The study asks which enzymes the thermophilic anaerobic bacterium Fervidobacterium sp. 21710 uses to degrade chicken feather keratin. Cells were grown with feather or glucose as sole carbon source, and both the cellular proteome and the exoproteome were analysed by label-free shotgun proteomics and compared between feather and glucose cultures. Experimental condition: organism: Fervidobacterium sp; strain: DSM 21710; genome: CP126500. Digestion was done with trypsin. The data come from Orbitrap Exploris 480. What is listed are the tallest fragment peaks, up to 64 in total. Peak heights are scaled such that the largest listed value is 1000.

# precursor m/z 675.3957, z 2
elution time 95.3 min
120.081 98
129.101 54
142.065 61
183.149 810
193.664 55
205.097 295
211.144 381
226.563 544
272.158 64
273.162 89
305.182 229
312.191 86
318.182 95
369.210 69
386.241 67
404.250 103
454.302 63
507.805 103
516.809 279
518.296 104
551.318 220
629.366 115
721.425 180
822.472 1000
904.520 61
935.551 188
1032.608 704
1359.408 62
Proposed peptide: FGIPITGLFVTGK [50%] / FGIPITGIFVTGK [50%]
Measured neutral mass: 1348.777 Da
Annotated peaks (first sequence):
120.081 98 [immonium F]
129.101 54 [y1-H2O]
142.065 61 [?]
183.149 810 [int. IP-CO]
193.664 55 [?]
205.097 295 [b2]
211.144 381 [int. IP]
226.563 544 [?]
272.158 64 [int. ITG]
273.162 89 [?]
305.182 229 [y3]
312.191 86 [int. PIT]
318.182 95 [b3]
369.210 69 [?]
386.241 67 [y4-H2O]
404.250 103 [y4]
454.302 63 [?]
507.805 103 [y10-H2O^2]
516.809 279 [y10^2]
518.296 104 [?]
551.318 220 [y5]
629.366 115 [b6]
721.425 180 [y7]
822.472 1000 [y8]
904.520 61 [?]
935.551 188 [y9]
1032.608 704 [y10]
1359.408 62 [?]